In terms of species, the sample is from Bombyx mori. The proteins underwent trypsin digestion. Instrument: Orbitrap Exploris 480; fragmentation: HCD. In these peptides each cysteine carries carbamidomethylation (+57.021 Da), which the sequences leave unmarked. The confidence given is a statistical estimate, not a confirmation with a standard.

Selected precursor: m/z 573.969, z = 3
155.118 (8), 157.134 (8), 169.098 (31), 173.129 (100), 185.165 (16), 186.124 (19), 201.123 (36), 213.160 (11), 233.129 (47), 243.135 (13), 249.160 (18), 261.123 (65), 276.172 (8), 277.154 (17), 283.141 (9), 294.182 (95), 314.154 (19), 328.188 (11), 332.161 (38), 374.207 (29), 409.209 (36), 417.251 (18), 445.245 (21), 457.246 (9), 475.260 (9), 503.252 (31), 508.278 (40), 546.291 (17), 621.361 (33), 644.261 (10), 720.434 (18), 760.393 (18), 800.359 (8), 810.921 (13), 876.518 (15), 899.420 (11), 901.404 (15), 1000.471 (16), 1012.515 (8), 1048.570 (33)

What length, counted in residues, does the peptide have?
Length: 17 residues.

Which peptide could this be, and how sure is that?
VTGNDGKGN(+0.98)GVVIVDFK
Posterior probability: 0.95
Other candidates: none close

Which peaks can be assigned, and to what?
{"a2+": 173.129, "internal-VI-CO": 185.165, "internal-GK": 186.124, "b2+": 201.123, "internal-VI": 213.160, "y2-H2O+": 276.172, "y2-NH3+": 277.154, "y2+": 294.182, "internal-IVD": 328.188, "y3+": 409.209, "y4+": 508.278, "y5+": 621.361, "y6+": 720.434, "y15++": 760.393, "y16++": 810.921, "y8+": 876.518, "b10+": 901.404, "b11+": 1000.471, "y10+": 1048.570}

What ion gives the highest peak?
The ion observed at m/z 173.129 is a2+. It represents the first 2 residues (VT), charge 1+, minus CO.

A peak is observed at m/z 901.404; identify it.
Identity of m/z 901.404: b10+ - the first 10 residues (VTGNDGKGNG), charge 1+.

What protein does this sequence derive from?
Apolipophorins (A0A8R2AHC4), residues 1438 to 1454; number of other genes with the same peptide: 2.

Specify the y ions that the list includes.
y2, y3, y4, y5, y6, y8, y10, y15 and y16.